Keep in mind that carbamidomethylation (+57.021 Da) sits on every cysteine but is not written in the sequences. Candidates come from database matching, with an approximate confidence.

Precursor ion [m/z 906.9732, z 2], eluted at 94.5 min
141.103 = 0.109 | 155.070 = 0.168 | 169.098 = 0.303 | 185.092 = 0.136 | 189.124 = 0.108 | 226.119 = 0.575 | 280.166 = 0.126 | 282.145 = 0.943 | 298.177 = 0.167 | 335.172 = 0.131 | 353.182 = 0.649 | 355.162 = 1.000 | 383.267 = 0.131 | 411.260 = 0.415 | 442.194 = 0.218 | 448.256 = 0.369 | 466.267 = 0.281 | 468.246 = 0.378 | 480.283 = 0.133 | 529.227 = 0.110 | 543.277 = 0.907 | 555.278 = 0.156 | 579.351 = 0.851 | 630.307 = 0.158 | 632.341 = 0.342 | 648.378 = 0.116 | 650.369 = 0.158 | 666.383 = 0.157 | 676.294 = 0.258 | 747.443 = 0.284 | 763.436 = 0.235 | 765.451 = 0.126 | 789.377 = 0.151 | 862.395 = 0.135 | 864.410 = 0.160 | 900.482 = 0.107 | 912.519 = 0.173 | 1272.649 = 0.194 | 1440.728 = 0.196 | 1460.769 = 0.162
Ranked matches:
1. [+42.0106]-AAPAPSLISVFSSPQELG [very likely]
Theoretical neutral mass: 1811.9305 Da
Precursor mass error: +0.7 ppm
Bonds covered: 8 of 17
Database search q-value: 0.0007
Neutral mass: 1811.932 Da
Order not fixed by the main ion series: A1-A2, P5-I8, S9-V10, F11-S12, P14-E16, L17-G18
Ions assigned:
141.103 = 0.109 <unknown> | 155.070 = 0.168 <unknown> | 169.098 = 0.303 <unknown> | 185.092 = 0.136 <b(2)> | 189.124 = 0.108 <y(2)> | 226.119 = 0.575 <unknown> | 280.166 = 0.126 <int PSL-18> | 282.145 = 0.943 <b(3)> | 298.177 = 0.167 <int PSL> | 335.172 = 0.131 <b(4)-18> | 353.182 = 0.649 <b(4)> | 355.162 = 1.000 <int PQE> | 383.267 = 0.131 <unknown> | 411.260 = 0.415 <int PSLI> | 442.194 = 0.218 <int SPQE> | 448.256 = 0.369 <unknown> | 466.267 = 0.281 <int PAPSL> | 468.246 = 0.378 <int PQEL> | 480.283 = 0.133 <unknown> | 529.227 = 0.110 <unknown> | 543.277 = 0.907 <y(5)> | 555.278 = 0.156 <unknown> | 579.351 = 0.851 <int PAPSLI> | 630.307 = 0.158 <y(6)> | 632.341 = 0.342 <b(7)-18> | 648.378 = 0.116 <unknown> | 650.369 = 0.158 <unknown> | 666.383 = 0.157 <unknown> | 676.294 = 0.258 <unknown> | 747.443 = 0.284 <unknown> | 763.436 = 0.235 <b(8)> | 765.451 = 0.126 <unknown> | 789.377 = 0.151 <unknown> | 862.395 = 0.135 <unknown> | 864.410 = 0.160 <y(8)> | 900.482 = 0.107 <unknown> | 912.519 = 0.173 <unknown> | 1272.649 = 0.194 <unknown> | 1440.728 = 0.196 <unknown> | 1460.769 = 0.162 <y(14)>

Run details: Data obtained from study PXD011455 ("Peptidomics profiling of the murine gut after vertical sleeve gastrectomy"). The sample material stems from Mus musculus. The sample: extract: 80% acetonitrile supernatant, HLB solid phase extraction, reduced and alkylated peptides. Protease treatment was omitted before the peptides were measured. The mass spectrometer was Q Exactive.